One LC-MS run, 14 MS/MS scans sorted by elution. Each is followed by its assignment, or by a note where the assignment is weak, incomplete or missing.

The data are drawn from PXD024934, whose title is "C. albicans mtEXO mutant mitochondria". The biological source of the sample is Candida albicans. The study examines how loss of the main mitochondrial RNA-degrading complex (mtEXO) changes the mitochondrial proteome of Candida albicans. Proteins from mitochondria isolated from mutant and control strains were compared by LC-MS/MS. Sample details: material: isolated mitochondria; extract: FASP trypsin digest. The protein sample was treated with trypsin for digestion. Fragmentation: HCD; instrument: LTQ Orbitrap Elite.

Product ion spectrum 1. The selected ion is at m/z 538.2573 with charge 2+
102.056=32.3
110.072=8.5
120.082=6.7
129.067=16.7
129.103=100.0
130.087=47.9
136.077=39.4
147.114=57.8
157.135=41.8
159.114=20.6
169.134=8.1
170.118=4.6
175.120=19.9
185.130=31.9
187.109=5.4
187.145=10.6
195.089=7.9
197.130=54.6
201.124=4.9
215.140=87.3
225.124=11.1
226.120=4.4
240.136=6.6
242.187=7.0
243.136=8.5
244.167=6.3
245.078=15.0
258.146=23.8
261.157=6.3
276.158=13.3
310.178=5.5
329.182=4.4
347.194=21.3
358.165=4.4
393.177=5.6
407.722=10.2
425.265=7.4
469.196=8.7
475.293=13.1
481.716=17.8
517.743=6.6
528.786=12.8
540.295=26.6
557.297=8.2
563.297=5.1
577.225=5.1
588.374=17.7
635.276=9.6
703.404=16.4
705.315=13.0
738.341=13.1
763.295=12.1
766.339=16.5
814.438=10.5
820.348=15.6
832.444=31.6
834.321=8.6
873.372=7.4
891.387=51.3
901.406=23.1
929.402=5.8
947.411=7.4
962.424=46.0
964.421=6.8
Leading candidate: LAADQASSYK with a sodium ion in place of a proton (+21.982 Da); the site is not settled
Assignment confidence: fairly high
Taxon: Candida albicans
Ions assigned:
* 129.103 = y1-H2O
* 130.087 = y1-NH3
* 136.077 = imm(Y)
* 147.114 = y1
* 157.135 = a2
* 185.130 = b2
* 310.178 = y2
* 393.177 = b4
* 481.716 = y9^2+
* 738.341 = a8
* 766.339 = b8
* 820.348 = y7
* 873.372 = y8-H2O
* 891.387 = y8
* 901.406 = a9
* 929.402 = b9
* 962.424 = y9

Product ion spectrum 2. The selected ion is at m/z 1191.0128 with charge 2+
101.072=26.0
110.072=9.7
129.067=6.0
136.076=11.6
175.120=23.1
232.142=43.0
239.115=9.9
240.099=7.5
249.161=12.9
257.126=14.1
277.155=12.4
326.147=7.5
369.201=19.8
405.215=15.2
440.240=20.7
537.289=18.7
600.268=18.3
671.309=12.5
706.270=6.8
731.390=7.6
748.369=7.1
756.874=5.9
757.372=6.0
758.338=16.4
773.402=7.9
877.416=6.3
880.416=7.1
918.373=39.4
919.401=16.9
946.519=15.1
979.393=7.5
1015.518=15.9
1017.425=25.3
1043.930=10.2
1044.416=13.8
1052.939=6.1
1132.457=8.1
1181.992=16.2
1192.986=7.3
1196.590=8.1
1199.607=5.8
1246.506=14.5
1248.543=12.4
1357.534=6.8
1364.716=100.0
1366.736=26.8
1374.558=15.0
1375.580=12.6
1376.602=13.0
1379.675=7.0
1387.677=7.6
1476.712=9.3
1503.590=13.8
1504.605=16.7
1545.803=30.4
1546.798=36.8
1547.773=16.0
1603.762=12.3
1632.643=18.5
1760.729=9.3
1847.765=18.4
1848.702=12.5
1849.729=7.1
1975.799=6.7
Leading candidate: YLQQSQEEQNDVC(cam)SAC(cam)AHGR picked at isotope +1
Assignment confidence: high
PTMs: carbamidomethylation on C13 and carbamidomethylation on C16; Theoretical neutral mass: 2378.9968 Da; Share of listed intensity explained: 52%; Bonds covered: 18 of 19; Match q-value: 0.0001; Taxon: Candida albicans
Ions assigned:
* 101.072 = imm(Q)
* 110.072 = imm(H)
* 136.076 = imm(Y)
* 175.120 = y1
* 232.142 = y2
* 249.161 = a2
* 257.126 = int(QQ)
* 277.155 = b2
* 369.201 = y3
* 405.215 = b3
* 440.240 = y4
* 600.268 = y5
* 671.309 = y6
* 748.369 = b6
* 758.338 = y7
* 877.416 = b7
* 918.373 = y8
* 979.393 = y17-H2O^2+
* 1017.425 = y9
* 1043.930 = y18-NH3^2+
* 1132.457 = y10
* 1181.992 = p-NH3^2+
* 1246.506 = y11
* 1248.543 = b10
* 1357.534 = y12-NH3
* 1374.558 = y12
* 1503.590 = y13
* 1504.605 = y13 M+1
* 1632.643 = y14
* 1760.729 = y15
* 1847.765 = y16
* 1975.799 = y17

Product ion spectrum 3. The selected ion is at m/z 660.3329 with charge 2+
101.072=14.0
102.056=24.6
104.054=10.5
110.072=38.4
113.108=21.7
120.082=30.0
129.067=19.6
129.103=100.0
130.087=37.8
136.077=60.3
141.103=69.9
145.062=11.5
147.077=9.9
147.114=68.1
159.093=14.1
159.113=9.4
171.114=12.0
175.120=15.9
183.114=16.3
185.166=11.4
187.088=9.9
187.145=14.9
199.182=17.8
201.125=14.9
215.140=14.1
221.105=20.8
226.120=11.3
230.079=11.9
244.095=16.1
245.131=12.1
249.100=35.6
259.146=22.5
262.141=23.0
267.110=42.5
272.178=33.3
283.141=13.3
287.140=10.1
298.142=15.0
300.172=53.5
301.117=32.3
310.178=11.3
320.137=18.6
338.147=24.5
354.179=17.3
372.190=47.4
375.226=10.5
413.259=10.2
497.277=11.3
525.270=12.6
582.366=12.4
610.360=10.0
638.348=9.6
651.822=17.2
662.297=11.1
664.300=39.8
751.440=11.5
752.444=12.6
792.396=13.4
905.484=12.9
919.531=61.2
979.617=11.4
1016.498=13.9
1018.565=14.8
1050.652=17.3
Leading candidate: SGEEYIIFSGSK picked at isotope +3
Assignment confidence: medium
Ions assigned:
* 102.056 = imm(E)
* 120.082 = imm(F)
* 129.103 = y1-H2O
* 130.087 = y1-NH3
* 136.077 = imm(Y)
* 145.062 = b2
* 147.114 = y1
* 525.270 = y5
* 751.440 = y7
* 752.444 = y7 M+1

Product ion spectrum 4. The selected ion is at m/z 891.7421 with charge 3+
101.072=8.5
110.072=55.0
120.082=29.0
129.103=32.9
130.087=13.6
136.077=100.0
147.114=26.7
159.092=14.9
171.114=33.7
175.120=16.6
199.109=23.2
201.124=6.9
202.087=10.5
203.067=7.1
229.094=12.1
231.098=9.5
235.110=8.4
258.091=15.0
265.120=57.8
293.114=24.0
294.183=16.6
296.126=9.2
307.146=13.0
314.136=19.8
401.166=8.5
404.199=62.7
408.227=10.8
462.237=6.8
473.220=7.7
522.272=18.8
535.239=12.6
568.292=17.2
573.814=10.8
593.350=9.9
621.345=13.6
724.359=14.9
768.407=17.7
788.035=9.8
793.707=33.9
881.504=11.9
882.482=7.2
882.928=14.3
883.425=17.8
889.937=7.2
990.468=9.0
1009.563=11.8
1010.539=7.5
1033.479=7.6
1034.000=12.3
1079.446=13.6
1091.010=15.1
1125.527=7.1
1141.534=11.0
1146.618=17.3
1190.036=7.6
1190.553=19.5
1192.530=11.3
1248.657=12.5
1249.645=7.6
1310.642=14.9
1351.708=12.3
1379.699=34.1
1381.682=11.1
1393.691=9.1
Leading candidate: YEPTDSSNNSDESVHQLFVNNFK picked at isotope +2
Assignment confidence: fairly high
Close rivals: YEPTDSSNN(deam)SDESVHQLFVNNFK picked at isotope +1 (very low)
The 1 Da shift has two readings: isotope or deamidation.
PTMs: none; Theoretical neutral mass: 2670.1834 Da; Share of listed intensity explained: 58%; Bonds covered: 13 of 22; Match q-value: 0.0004; Taxon: Candida albicans
Ions assigned for the first candidate:
* 101.072 = imm(Q)
* 110.072 = imm(H)
* 120.082 = imm(F)
* 129.103 = y1-H2O
* 130.087 = y1-NH3
* 136.077 = imm(Y)
* 147.114 = y1
* 171.114 = int(PT-CO)
* 199.109 = int(PT)
* 203.067 = int(DS)
* 229.094 = int(NN)
* 265.120 = a2
* 293.114 = b2
* 294.183 = y2
* 296.126 = int(PTD-H2O)
* 314.136 = int(PTD)
* 408.227 = y3
* 522.272 = y4
* 573.814 = y9^2+
* 621.345 = y5
* 768.407 = y6
* 793.707 = y21^3+
* 881.504 = y7
* 1009.563 = y8
* 1033.479 = y18^2+
* 1091.010 = y19^2+
* 1141.534 = y20^2+
* 1146.618 = y9
* 1190.036 = y21^2+

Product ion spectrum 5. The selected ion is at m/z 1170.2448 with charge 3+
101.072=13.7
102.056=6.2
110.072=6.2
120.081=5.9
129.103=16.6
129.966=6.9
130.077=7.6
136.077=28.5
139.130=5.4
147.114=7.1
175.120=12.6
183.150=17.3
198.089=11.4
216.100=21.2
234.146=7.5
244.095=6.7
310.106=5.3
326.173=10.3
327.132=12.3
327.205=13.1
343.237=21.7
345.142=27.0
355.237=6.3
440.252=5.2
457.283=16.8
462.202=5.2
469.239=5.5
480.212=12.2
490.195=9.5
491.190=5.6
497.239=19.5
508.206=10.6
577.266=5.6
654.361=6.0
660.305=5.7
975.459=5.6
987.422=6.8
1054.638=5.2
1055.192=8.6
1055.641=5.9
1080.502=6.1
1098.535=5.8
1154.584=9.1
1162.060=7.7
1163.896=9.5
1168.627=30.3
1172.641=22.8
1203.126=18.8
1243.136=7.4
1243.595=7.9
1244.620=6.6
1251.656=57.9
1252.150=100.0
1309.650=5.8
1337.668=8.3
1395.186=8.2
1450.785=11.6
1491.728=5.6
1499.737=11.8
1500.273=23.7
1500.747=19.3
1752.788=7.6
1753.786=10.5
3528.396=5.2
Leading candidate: QSEYPIDGN(deam)PPPIEEEEQNKGEIENLVNPVK picked at isotope +2
Assignment confidence: fairly high
PTMs: deamidation on N9; Theoretical neutral mass: 3505.6737 Da; Share of listed intensity explained: 62%; Bonds covered: 11 of 30; Taxon: Candida albicans
Ions assigned:
* 101.072 = a1
* 102.056 = imm(E)
* 129.103 = y1-H2O
* 136.077 = imm(Y)
* 147.114 = y1
* 198.089 = b2-H2O
* 216.100 = b2
* 244.095 = int(EN)
* 326.173 = int(PID)
* 327.132 = b3-H2O
* 327.205 = int(NLV)
* 343.237 = y3
* 345.142 = b3
* 440.252 = y4-NH3
* 457.283 = y4
* 480.212 = a4
* 490.195 = b4-H2O
* 491.190 = b4-NH3
* 508.206 = b4
* 987.422 = b9-H2O
* 1154.584 = y20^2+
* 1163.896 = p-NH3^3+
* 1203.126 = y21^2+
* 1243.136 = y22-NH3^2+
* 1251.656 = y22^2+
* 1252.150 = y22^2+ M+1
* 1337.668 = y24^2+
* 1395.186 = y25^2+
* 1491.728 = y27-NH3^2+
* 1500.273 = y27^2+

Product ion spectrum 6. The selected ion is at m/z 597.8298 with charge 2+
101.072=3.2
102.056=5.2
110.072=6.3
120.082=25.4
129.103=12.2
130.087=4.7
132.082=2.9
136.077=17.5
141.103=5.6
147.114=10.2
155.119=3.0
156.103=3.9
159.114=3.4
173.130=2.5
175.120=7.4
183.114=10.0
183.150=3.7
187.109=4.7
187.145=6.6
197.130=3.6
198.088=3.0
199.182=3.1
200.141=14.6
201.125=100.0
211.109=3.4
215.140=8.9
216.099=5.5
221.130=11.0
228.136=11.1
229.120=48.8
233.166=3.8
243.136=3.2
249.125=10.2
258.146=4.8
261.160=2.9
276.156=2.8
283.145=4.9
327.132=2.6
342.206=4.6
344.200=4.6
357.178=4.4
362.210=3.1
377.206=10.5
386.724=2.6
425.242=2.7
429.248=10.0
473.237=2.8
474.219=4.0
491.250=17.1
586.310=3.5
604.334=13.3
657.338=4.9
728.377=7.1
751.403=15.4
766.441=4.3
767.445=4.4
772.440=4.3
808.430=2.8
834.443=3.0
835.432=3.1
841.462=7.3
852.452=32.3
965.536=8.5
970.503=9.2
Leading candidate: DLITFINTEK picked at isotope +1
Assignment confidence: high
PTMs: none; Theoretical neutral mass: 1192.6340 Da; Share of listed intensity explained: 74%; Bonds covered: 8 of 9; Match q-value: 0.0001; Taxon: Candida albicans
Ions assigned:
* 102.056 = imm(E)
* 120.082 = imm(F)
* 129.103 = y1-H2O
* 130.087 = y1-NH3
* 147.114 = y1
* 187.145 = int(IT-CO)
* 197.130 = int(IT-H2O)
* 198.088 = int(NT-H2O)
* 200.141 = int(IN-CO)
* 201.125 = a2
* 211.109 = b2-H2O
* 215.140 = int(IT)
* 216.099 = int(NT)
* 221.130 = int(TF-CO)
* 228.136 = int(IN)
* 229.120 = b2
* 233.166 = int(FI-CO)
* 249.125 = int(TF)
* 258.146 = y2-H2O
* 261.160 = int(FI)
* 276.156 = y2
* 342.206 = b3
* 344.200 = int(ITF-H2O)
* 362.210 = int(ITF)
* 377.206 = y3
* 425.242 = b4-H2O
* 473.237 = y4-H2O
* 474.219 = y4-NH3
* 491.250 = y4
* 604.334 = y5
* 751.403 = y6
* 834.443 = y7-H2O
* 835.432 = y7-NH3
* 852.452 = y7
* 965.536 = y8

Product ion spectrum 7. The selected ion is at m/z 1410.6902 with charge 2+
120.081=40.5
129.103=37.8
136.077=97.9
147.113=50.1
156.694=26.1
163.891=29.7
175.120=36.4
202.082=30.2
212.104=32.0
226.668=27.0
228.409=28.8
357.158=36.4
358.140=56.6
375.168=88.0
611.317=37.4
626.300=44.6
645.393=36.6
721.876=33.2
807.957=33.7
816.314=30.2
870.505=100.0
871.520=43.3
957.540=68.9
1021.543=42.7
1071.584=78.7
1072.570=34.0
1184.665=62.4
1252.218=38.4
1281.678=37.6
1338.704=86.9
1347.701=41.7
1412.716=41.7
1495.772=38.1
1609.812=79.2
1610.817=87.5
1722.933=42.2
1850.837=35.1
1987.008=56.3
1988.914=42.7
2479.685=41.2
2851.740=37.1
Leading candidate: NPYNSEQYTIDFYINSPQGQTVLK picked at isotope +1
Assignment confidence: high
PTMs: none; Theoretical neutral mass: 2818.3450 Da; Share of listed intensity explained: 58%; Bonds covered: 11 of 23; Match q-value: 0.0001; Taxon: Candida albicans
Ions assigned:
* 120.081 = imm(F)
* 129.103 = y1-H2O
* 136.077 = imm(Y)
* 147.113 = y1
* 202.082 = int(NS)
* 212.104 = b2
* 357.158 = b3-H2O
* 358.140 = b3-NH3
* 375.168 = b3
* 611.317 = int(PQGQTV)
* 645.393 = y6
* 816.314 = b7-NH3
* 870.505 = y8
* 957.540 = y9
* 1071.584 = y10
* 1184.665 = y11
* 1609.812 = y14
* 1610.817 = y14 M+1
* 1722.933 = y15
* 1987.008 = y17

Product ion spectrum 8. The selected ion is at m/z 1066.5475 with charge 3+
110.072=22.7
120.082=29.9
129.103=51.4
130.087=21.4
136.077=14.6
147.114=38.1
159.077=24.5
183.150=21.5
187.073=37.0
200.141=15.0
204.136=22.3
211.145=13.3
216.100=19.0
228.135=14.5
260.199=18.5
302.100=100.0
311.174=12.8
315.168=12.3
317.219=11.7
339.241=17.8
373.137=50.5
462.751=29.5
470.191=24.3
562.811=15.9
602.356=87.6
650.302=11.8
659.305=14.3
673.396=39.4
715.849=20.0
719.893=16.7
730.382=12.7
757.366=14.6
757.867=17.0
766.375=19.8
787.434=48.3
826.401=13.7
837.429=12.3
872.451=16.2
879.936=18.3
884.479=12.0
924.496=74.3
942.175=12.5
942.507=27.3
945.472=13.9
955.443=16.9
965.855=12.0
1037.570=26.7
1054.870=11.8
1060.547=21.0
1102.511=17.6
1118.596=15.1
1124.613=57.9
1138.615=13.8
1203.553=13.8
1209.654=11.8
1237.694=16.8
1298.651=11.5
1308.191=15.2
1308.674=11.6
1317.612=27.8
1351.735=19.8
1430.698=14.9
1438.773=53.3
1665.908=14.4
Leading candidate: DADAPIKDEFTNLTNISNLSIHNAPSGTLK picked at isotope +1
Assignment confidence: fairly high
Close rivals: DADAPIKDEFTNLTN(deam)ISNLSIHNAPSGTLK (very low)
The 1 Da shift has two readings: isotope or deamidation.
PTMs: none; Theoretical neutral mass: 3195.6048 Da; Share of listed intensity explained: 82%; Bonds covered: 21 of 29; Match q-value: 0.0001; Taxon: Candida albicans
Ions assigned for the first candidate:
* 110.072 = imm(H)
* 120.082 = imm(F)
* 129.103 = y1-H2O
* 130.087 = y1-NH3
* 147.114 = y1
* 159.077 = a2
* 183.150 = int(PI-CO)
* 187.073 = b2
* 200.141 = int(NL-CO)
* 211.145 = int(PI)
* 216.100 = int(TN)
* 228.135 = int(NL)
* 260.199 = y2
* 302.100 = b3
* 315.168 = int(NIS)
* 339.241 = int(PIK)
* 373.137 = b4
* 462.751 = y9^2+
* 470.191 = b5
* 562.811 = y11^2+
* 602.356 = y6
* 650.302 = b12-H2O^2+
* 659.305 = b12^2+
* 673.396 = y7
* 715.849 = b13^2+
* 719.893 = y14^2+
* 730.382 = int(PIKDEF)
* 757.366 = b14-H2O^2+
* 757.867 = b14-H2O^2+ M+1
* 766.375 = b14^2+
* 787.434 = y8
* 826.401 = b8
* 879.936 = b16^2+
* 924.496 = y9
* 955.443 = b9
* 965.855 = y27^3+
* 1060.547 = p-NH3^3+
* 1102.511 = b10
* 1124.613 = y11
* 1203.553 = b11
* 1237.694 = y12
* 1317.612 = b12
* 1351.735 = y13
* 1430.698 = b13
* 1438.773 = y14
* 1665.908 = y16

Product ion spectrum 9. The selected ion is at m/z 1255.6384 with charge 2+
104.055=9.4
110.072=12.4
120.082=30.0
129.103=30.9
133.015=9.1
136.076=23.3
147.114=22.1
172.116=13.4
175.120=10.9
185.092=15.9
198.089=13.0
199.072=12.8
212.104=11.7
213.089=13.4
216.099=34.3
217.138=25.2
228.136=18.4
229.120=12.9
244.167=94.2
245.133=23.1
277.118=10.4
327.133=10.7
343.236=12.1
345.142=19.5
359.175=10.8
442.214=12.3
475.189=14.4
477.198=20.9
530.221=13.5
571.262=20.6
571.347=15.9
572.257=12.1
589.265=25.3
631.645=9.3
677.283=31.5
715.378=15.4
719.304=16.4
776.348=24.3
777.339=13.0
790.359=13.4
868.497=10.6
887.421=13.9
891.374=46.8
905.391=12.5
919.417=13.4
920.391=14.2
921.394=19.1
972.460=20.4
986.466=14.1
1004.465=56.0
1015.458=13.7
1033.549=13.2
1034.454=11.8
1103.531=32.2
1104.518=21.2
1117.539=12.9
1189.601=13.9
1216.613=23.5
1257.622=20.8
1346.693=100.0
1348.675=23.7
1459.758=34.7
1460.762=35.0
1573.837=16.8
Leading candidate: MLNTEFNSILPSEYAEVDLVPK picked at isotope +1
Assignment confidence: fairly high
Close rivals: MLNTEFN(deam)SILPSEYAEVDLVPK (very low)
The 1 Da shift has two readings: isotope or deamidation.
PTMs: none; Theoretical neutral mass: 2508.2458 Da; Share of listed intensity explained: 51%; Bonds covered: 11 of 21; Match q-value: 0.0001; Taxon: Candida albicans
Ions assigned for the first candidate:
* 104.055 = imm(M)
* 120.082 = imm(F)
* 129.103 = y1-H2O
* 136.076 = imm(Y)
* 147.114 = y1
* 217.138 = a2
* 244.167 = y2
* 245.133 = b2
* 327.133 = int(NTE-H2O)
* 343.236 = y3
* 345.142 = int(NTE)
* 359.175 = b3
* 442.214 = b4-H2O
* 477.198 = int(PSEY)
* 571.262 = b5-H2O
* 571.347 = y5
* 589.265 = b5
* 677.283 = int(PSEYAE)
* 719.304 = b6-NH3
* 920.391 = b8-NH3
* 921.394 = b8-NH3 M+1
* 1033.549 = y9
* 1189.601 = y21^2+
* 1346.693 = y12
* 1459.758 = y13
* 1460.762 = y13 M+1

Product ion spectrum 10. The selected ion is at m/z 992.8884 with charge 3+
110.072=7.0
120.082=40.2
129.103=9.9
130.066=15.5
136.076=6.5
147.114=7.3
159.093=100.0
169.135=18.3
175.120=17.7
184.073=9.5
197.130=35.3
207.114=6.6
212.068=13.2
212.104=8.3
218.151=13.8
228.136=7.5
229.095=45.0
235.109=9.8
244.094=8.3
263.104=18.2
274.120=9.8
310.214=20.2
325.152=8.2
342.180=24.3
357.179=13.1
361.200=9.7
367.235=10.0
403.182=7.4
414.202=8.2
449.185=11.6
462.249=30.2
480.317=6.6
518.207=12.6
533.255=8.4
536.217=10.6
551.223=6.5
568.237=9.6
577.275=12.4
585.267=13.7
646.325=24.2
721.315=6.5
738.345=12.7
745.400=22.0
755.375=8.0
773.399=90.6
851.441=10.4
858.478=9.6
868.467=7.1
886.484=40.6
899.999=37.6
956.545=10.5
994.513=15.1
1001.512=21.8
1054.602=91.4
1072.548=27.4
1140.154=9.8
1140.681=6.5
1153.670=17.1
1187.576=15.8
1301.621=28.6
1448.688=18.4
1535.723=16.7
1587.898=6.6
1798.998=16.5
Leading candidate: NNLNELGIPVIPNPSHIVPVLVGNAADAK picked at isotope +1
Assignment confidence: high
PTMs: none; Theoretical neutral mass: 2974.6240 Da; Share of listed intensity explained: 40%; Bonds covered: 15 of 28; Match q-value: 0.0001; Taxon: Candida albicans
Ions assigned:
* 110.072 = imm(H)
* 129.103 = y1-H2O
* 147.114 = y1
* 212.068 = b2-NH3
* 218.151 = y2
* 229.095 = b2
* 310.214 = int(IPV)
* 325.152 = b3-NH3
* 342.180 = b3
* 357.179 = int(LNE)
* 367.235 = int(GIPV)
* 414.202 = int(NELG)
* 533.255 = int(PNPSH)
* 568.237 = b5-NH3
* 585.267 = b5
* 646.325 = y7
* 738.345 = b7-NH3
* 745.400 = y8
* 755.375 = b7
* 851.441 = b8-NH3
* 858.478 = y9
* 868.467 = b8
* 899.999 = y18^2+
* 956.545 = y19^2+
* 1054.602 = y11
* 1153.670 = y12
* 1587.898 = y16
* 1798.998 = y18

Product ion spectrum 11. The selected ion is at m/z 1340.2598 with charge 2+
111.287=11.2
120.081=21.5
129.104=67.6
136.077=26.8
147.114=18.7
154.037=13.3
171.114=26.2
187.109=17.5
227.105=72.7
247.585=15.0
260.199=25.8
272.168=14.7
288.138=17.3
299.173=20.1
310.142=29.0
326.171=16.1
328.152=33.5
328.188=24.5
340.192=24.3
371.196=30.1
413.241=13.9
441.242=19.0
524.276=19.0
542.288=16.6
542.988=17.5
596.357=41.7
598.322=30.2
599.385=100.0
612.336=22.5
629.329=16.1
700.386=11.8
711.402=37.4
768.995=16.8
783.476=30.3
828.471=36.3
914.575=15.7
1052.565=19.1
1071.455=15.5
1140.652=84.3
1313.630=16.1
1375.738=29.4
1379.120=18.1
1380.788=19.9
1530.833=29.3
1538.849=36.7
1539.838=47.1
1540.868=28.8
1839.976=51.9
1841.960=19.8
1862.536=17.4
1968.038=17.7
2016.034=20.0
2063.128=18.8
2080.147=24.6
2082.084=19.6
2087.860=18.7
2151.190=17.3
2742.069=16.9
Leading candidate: IGIEAAGVKPDLFQVPETLTPEILK picked at isotope +1
Assignment confidence: fairly high
PTMs: none; Theoretical neutral mass: 2677.4942 Da; Share of listed intensity explained: 41%; Bonds covered: 8 of 24; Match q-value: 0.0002; Taxon: Candida albicans
Ions assigned:
* 120.081 = imm(F)
* 129.104 = y1-H2O
* 147.114 = y1
* 171.114 = b2
* 260.199 = y2
* 299.173 = int(AAGV)
* 310.142 = int(PET-H2O)
* 326.171 = int(PDL)
* 328.152 = int(PET)
* 371.196 = int(GIEA)
* 413.241 = b4
* 542.288 = int(PETLT)
* 599.385 = y5
* 612.336 = b7
* 711.402 = b8
* 1140.652 = y10
* 1538.849 = b15
* 2063.128 = b20-NH3
* 2080.147 = b20

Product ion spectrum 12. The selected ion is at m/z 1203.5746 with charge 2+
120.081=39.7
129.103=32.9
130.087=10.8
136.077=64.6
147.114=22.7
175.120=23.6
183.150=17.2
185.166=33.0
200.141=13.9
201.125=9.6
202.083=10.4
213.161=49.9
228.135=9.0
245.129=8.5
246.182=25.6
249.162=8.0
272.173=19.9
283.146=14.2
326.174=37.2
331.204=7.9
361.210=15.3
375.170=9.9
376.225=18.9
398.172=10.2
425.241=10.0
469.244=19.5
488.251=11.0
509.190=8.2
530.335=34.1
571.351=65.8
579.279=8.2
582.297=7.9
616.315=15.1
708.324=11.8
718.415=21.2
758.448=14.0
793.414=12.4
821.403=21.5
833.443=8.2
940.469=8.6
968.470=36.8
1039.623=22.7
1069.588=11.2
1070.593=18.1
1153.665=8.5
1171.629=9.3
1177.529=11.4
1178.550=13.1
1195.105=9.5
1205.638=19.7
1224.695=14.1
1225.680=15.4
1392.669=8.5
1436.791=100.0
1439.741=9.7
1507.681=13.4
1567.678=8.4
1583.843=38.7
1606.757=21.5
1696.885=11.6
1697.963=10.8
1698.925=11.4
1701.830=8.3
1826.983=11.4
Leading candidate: VLYFSN(deam)LENFNDDDFPIDVK picked at isotope +1
Assignment confidence: fairly high
Close rivals: VLYFSNLENFNDDDFPIDVK picked at isotope +2 (very low)
The 1 Da shift has two readings: isotope or deamidation.
PTMs: deamidation on N6; Theoretical neutral mass: 2404.1111 Da; Share of listed intensity explained: 42%; Bonds covered: 10 of 19; Taxon: Candida albicans
Ions assigned for the first candidate:
* 120.081 = imm(F)
* 129.103 = y1-H2O
* 130.087 = y1-NH3
* 136.077 = imm(Y)
* 147.114 = y1
* 185.166 = a2
* 213.161 = b2
* 246.182 = y2
* 326.174 = int(PID)
* 361.210 = y3
* 376.225 = b3
* 398.172 = int(YFS)
* 425.241 = int(PIDV)
* 571.351 = y5
* 708.324 = b6-NH3
* 718.415 = y6
* 821.403 = b7-NH3
* 833.443 = y7
* 1177.529 = y10
* 1567.678 = y13

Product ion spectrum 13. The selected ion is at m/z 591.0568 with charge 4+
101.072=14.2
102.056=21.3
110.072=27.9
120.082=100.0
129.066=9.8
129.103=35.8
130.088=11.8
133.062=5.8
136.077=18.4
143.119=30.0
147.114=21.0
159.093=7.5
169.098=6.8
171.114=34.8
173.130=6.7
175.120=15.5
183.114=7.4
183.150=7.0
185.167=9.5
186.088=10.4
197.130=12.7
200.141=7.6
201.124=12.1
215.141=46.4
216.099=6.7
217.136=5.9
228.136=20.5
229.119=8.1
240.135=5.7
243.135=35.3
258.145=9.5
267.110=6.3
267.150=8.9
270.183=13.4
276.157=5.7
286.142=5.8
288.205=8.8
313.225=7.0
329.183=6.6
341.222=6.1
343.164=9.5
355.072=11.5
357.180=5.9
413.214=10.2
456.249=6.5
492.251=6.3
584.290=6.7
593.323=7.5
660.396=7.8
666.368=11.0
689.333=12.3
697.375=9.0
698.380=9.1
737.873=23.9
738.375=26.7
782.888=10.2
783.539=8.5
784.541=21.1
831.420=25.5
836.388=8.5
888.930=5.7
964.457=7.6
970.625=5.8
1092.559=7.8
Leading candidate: LELGGIDPTEELKQFFEHEK picked at isotope +2
Assignment confidence: high
PTMs: none; Theoretical neutral mass: 2358.1743 Da; Share of listed intensity explained: 65%; Bonds covered: 11 of 19; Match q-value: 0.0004; Taxon: Candida albicans
Ions assigned:
* 101.072 = imm(Q)
* 102.056 = imm(E)
* 110.072 = imm(H)
* 120.082 = imm(F)
* 129.103 = y1-H2O
* 130.088 = y1-NH3
* 143.119 = int(LG-CO)
* 147.114 = y1
* 171.114 = int(LG)
* 201.124 = int(ID-CO)
* 215.141 = a2
* 228.136 = int(LGG)
* 229.119 = int(ID)
* 243.135 = b2
* 258.145 = y2-H2O
* 267.110 = int(EH)
* 276.157 = y2
* 286.142 = int(GID)
* 341.222 = int(LGGI)
* 343.164 = int(GGID)
* 357.180 = int(ELGG)
* 413.214 = y3
* 689.333 = y5
* 698.380 = b7
* 738.375 = b19^3+
* 782.888 = y12^2+
* 831.420 = y13^2+
* 836.388 = y6
* 888.930 = y14^2+
* 964.457 = y7
* 1092.559 = y8

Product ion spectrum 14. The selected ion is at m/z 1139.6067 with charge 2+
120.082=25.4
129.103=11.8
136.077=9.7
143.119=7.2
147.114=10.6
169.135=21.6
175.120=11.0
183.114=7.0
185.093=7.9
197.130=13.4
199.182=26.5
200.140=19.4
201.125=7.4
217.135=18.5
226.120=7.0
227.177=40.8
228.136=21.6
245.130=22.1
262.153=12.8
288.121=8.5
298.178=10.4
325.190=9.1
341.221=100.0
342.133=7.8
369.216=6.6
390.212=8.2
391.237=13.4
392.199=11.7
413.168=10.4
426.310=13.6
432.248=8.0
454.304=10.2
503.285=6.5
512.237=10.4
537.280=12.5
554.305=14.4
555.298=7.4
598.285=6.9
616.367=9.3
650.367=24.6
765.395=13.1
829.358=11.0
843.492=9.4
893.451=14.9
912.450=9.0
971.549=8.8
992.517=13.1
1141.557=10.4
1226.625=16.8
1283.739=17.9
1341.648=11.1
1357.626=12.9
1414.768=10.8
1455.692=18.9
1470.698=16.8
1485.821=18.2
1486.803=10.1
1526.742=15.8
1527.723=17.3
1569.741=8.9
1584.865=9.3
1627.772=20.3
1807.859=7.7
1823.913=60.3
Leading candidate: LLNLPVTANDSFVQDLFQSR picked at isotope +1
Assignment confidence: high
PTMs: none; Theoretical neutral mass: 2276.1801 Da; Share of listed intensity explained: 64%; Bonds covered: 16 of 19; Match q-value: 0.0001; Taxon: Candida albicans
Ions assigned:
* 120.082 = imm(F)
* 169.135 = int(PV-CO)
* 175.120 = y1
* 183.114 = int(VT-H2O)
* 197.130 = int(PV)
* 199.182 = a2
* 200.140 = int(LN-CO)
* 201.125 = int(VT)
* 227.177 = b2
* 228.136 = int(LN)
* 245.130 = y2-NH3
* 262.153 = y2
* 298.178 = int(PVT)
* 325.190 = int(NLP)
* 341.221 = b3
* 369.216 = int(PVTA)
* 390.212 = y3
* 426.310 = a4
* 454.304 = b4
* 537.280 = y4
* 598.285 = int(PVTAND)
* 650.367 = y5
* 765.395 = y6
* 893.451 = y7
* 912.450 = y16^2+
* 992.517 = y8
* 1226.625 = y10
* 1341.648 = y11
* 1455.692 = y12
* 1526.742 = y13
* 1627.772 = y14
* 1823.913 = y16